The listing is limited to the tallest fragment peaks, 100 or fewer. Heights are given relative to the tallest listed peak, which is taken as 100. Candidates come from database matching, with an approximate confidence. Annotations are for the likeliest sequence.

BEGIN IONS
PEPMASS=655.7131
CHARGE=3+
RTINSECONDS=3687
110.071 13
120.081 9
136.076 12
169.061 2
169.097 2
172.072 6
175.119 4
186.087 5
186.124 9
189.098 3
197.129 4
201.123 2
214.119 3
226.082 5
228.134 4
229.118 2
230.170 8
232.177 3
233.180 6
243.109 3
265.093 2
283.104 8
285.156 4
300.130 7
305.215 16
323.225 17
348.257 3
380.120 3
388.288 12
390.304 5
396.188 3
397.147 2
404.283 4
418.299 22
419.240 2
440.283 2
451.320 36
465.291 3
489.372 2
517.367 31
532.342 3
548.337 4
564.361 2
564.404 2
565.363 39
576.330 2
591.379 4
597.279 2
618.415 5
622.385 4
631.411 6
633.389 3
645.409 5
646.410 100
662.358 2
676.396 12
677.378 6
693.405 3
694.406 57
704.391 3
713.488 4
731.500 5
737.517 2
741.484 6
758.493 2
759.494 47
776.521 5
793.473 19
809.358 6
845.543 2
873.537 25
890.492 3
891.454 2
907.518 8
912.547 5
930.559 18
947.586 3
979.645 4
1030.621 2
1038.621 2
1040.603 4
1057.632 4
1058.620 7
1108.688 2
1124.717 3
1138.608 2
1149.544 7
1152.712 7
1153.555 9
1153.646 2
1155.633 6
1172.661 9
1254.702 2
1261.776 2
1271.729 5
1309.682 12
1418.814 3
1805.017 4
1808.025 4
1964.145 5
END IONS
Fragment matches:
ion	m/z
y1+	451.320
y2+	565.363
y3+	694.406
y4+	793.473
y5+	907.518
b1+	418.299
b2+	517.367
b3+	646.410
b4+	759.494
b5+	873.537
b6+	930.559
b7+	1058.620
b8+	1172.661
b9+	1271.729
y2-NH3+	548.337
y3-H2O+	676.396
y3-NH3+	677.378
y5-NH3+	890.492
b4-H2O+	741.484
b6-H2O+	912.547
b7-H2O+	1040.603
b8-NH3+	1155.633
b9-NH3+	1254.702
a1+	390.304
a2+	489.372
a3+	618.415
a4+	731.500
a5+	845.543
a7+	1030.621
int NG	172.072
int GQ	186.087
int NV-CO	186.124
int VE-CO	201.123
int NV	214.119
int IN	228.134
int VE	229.118
int QN	243.109
int ING	285.156
int NGQ	300.130
intact tag	305.215
Call: [TMTpro]-LVEINGQNVENK[TMTpro] - very high, 99%
Modified residues: a TMTpro tag on the N-terminus and a TMTpro tag on K12
Error: -0.7 ppm
Explained intensity: 68%
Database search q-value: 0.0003
Protein match: Unconventional myosin-XVIIIa (Myo18a, D3ZFD0)
Position in protein: 276-287
Organism: Rattus norvegicus

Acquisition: In terms of species, the sample is from Rattus norvegicus. Conditions of this sample: material: hippocampus; time: aged (70 weeks old at start); tmt mix: ethanol gavage and water gavage rats; fraction: 4. Proteolytic enzyme: trypsin. MS used: Q Exactive HF.